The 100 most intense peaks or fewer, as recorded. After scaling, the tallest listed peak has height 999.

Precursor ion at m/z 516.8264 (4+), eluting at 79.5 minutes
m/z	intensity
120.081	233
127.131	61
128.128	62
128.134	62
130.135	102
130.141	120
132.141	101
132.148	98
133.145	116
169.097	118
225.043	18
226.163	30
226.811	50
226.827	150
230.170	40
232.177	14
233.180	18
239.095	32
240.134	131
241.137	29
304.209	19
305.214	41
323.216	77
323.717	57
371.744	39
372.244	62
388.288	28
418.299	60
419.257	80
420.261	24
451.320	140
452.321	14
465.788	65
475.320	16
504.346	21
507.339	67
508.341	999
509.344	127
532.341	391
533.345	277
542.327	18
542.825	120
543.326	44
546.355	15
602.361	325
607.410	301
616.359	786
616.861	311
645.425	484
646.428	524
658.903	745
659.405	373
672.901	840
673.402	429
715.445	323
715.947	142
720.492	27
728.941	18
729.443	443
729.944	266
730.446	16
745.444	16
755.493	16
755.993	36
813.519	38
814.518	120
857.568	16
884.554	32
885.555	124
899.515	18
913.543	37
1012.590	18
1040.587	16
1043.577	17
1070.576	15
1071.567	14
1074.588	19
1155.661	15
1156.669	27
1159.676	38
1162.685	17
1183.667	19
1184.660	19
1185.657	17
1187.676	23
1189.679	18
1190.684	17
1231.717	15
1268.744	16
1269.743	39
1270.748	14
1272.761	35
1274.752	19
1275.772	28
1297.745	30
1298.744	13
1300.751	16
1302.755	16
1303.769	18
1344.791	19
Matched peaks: y1+ 451.320; y1++ 226.163; y2+ 508.341; y3+ 607.410; y3++ 304.209; y4+ 720.492; b1+ 418.299; b2+ 475.320; b3+ 546.355; b6++ 465.788; b8++ 542.825; b9+ 1231.717; b9++ 616.359; b10+ 1344.791; b10++ 672.901; b11++ 729.443; b6-NH3+ 913.543; Imm-F 120.081; cleaved tag 305.214; reporter 127.131; reporter 128.128; reporter 128.134; reporter 130.135; reporter 130.141; reporter 132.141; reporter 132.148; reporter 133.145; y1+ iso1 452.321; y2+ iso1 509.344; b8++ iso1 543.326; b9++ iso1 616.861; b10++ iso1 673.402; b11++ iso1 729.944; b11++ iso2 730.446
Proposed peptides: {"[+304.2071]-IGAEVRPGFILVGK[+304.2071]": "probable"}
Modified residues: a TMTpro tag on the N-terminus and a TMTpro tag on K14
Monoisotopic mass: 2063.2752 Da
Intensity explained: 52%
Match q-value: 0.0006
From protein: DNA-directed RNA polymerase subunit beta (rpoB, Q6MJ09)
Organism: Bdellovibrio bacteriovorus
Neutral mass: 2063.276 Da
Order not fixed by the main ion series: E4-R6, P7-G8

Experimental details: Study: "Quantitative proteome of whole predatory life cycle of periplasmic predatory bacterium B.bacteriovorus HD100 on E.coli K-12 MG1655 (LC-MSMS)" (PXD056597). The origin of the sample is Bdellovibrio bacteriovorus HD100. Sample conditions: strain: HD100 and K-12 MG1655; material: cell pellet; genotype: wild type; medium: Ca/HEPES buffer. Proteolysis was carried out with trypsin. Instrument: Orbitrap Fusion Lumos.